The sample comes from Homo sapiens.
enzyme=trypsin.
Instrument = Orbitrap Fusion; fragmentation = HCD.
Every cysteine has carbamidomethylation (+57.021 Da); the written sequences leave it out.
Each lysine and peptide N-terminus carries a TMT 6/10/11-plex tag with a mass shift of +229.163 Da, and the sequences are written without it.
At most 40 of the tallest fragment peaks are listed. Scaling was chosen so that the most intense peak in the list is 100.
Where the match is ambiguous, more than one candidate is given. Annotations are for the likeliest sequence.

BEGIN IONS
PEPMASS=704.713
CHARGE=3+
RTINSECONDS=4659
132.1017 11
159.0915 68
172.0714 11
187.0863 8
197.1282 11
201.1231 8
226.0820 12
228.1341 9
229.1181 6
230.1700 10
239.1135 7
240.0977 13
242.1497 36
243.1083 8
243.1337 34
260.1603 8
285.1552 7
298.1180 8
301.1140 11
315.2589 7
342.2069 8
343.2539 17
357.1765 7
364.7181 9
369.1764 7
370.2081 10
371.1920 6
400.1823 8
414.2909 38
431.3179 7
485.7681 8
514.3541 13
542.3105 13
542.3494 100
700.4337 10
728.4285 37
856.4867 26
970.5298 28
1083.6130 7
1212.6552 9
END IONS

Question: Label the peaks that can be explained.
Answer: y1 = 132.1017 | imm(W) = 159.0915 | int(NG) = 172.0714 | int(EV-CO) = 201.1231 | int(NL) = 228.1341 | int(EV) = 229.1181 | intact tag = 230.1700 | y2-H2O = 242.1497 | int(QN) = 243.1083 | y2-NH3 = 243.1337 | y2 = 260.1603 | int(NGL) = 285.1552 | int(ENG) = 301.1140 | a1 = 315.2589 | int(LEV) = 342.2069 | b1 = 343.2539 | int(NLE) = 357.1765 | y3-H2O = 370.2081 | y3-NH3 = 371.1920 | int(VENG) = 400.1823 | b2 = 414.2909 | a3 = 514.3541 | b3 = 542.3494 | a4 = 700.4337 | b4 = 728.4285 | b5 = 856.4867 | b6 = 970.5298 | b7 = 1083.6130 | b8 = 1212.6552

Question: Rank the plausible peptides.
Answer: IAQWQNLEVENGLQQL - 0.99

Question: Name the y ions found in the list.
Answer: y1 and y2.

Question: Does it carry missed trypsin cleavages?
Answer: None present.

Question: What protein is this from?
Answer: Alpha-2-macroglobulin (A2M, Q7SIH1, Bos taurus), residues 175 to 190.

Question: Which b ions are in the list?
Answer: b1, b2, b3, b4, b5, b6, b7 and b8.